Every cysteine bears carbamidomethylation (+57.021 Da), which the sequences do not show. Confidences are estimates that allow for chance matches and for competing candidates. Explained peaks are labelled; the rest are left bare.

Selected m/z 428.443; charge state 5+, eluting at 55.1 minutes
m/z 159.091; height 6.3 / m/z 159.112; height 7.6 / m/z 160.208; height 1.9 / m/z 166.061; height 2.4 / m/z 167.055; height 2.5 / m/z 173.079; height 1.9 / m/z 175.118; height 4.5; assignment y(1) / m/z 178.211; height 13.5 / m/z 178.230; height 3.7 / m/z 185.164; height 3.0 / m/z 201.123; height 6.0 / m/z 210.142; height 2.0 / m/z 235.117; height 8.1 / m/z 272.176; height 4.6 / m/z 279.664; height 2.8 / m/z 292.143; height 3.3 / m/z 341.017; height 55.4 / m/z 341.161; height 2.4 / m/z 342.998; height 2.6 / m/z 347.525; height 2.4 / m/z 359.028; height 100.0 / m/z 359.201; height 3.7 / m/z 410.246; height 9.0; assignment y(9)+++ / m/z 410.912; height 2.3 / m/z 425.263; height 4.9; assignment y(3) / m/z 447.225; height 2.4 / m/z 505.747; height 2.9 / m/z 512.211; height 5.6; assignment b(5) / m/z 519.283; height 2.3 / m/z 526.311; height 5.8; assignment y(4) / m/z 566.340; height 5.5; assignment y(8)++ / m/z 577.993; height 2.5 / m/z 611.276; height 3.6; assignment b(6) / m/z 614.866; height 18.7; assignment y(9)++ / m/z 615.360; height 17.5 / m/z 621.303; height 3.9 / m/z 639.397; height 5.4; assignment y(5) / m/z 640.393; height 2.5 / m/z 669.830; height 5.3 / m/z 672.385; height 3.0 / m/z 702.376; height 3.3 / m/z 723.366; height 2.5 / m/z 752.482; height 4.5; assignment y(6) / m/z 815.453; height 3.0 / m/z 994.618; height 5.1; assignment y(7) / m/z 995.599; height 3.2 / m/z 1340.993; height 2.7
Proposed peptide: TSHGEVISVPHK[GG]IITHLR
Chance of being right: 0.99
Mods: a diglycine remnant of ubiquitin on K12
Chemical formula: C94H156N30O27
Share of listed intensity explained: 20%
Bonds covered: 10 of 17
From protein: Metaxin-1 (MTX1, Q13505)
Location: 207-224
Organism: Homo sapiens
Precursor neutral mass: 2137.179 Da

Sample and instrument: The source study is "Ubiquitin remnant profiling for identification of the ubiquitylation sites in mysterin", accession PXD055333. Sample: Homo sapiens. Sample conditions: strain: HEK293T; material: cells; genotype: mysterin ATPase mutant (K2426A/K2775A) overexpression; extract: K-ε-GG ubiquitin remnant peptide enrichment. Proteins were digested with trypsin. MS2 spectra: HCD, acquired on Orbitrap Fusion Lumos.